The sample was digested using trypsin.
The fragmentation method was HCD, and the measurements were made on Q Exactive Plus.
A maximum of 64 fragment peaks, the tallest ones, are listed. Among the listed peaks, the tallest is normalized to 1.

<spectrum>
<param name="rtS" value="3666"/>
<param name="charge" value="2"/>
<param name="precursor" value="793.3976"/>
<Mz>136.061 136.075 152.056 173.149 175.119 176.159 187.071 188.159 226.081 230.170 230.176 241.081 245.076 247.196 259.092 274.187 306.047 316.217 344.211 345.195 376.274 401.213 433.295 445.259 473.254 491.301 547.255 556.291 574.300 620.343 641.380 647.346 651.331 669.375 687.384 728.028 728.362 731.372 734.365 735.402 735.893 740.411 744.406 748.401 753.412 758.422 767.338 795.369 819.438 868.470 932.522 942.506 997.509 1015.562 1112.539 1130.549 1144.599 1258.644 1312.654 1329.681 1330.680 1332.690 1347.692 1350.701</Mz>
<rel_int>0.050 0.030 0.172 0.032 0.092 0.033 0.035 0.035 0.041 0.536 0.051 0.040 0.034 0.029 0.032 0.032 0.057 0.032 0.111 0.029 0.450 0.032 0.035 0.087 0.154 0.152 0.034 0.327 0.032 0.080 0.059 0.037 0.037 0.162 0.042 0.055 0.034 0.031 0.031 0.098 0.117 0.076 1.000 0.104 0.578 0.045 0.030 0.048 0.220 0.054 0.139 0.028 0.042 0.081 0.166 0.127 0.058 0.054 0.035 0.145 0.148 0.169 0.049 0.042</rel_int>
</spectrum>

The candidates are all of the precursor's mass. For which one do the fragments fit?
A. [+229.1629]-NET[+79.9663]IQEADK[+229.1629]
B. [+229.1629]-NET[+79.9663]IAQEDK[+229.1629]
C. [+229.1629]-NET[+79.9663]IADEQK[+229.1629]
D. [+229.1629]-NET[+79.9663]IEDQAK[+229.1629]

The answer is [+229.1629]-NET[+79.9663]IAQEDK[+229.1629], option B. Matched b and y ion counts: 6 for A, 8 for B, 6 for C and 5 for D.

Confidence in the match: 99%
Peak annotations: {"y1": 376.274, "y2": 491.301, "y3": 620.343, "y4": 748.401, "y5": 819.438, "y6": 932.522, "b1": 344.211, "b2": 473.254, "y4-NH3": 731.372, "y5-H2O^2": 401.213, "y7-H3PO4": 1015.562, "y8-H3PO4": 1144.599, "b3-H3PO4": 556.291, "b4-H3PO4": 669.375, "b5-H3PO4": 740.411, "b6-H3PO4": 868.470, "b7-H3PO4": 997.509, "b8-H3PO4": 1112.539, "a1": 316.217, "a2": 445.259, "precursor-H3PO4^2": 744.406, "int(ED)": 245.076, "tag ion": 230.170}